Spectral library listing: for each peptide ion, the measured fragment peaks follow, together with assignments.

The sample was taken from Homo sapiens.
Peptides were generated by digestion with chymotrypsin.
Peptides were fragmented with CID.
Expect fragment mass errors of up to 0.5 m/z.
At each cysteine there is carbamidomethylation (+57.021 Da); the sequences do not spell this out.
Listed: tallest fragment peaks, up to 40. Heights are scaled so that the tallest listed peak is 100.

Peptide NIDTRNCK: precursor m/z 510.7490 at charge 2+
183.07	5
200.19	34 "a2"
228.19	14 "b2"
326.14	4 "b3-NH3"
330.20	5
339.75	18 "y5 2+"
343.22	7 "b3"
363.21	6
397.31	23 "y6 2+"
421.22	4 "y3"
445.02	6
449.65	4
454.03	29 "y7 2+"
458.87	18
462.00	4
465.38	9
466.32	4
480.06	6
482.23	6
484.87	5
488.39	12
489.39	6
492.48	11
493.34	29
494.21	5
501.69	23 "p-H2O 2+"
502.41	100
504.73	6
577.37	4 "y4"
665.20	6
678.35	38 "y5"
679.35	11 "y5 isotope"
714.35	4 "b6"
775.39	13 "y6-H2O"
776.32	13
777.26	4
793.40	81 "y6"
794.39	22 "y6 isotope"
874.43	8 "b7"
892.41	8
Probability correct: 0.99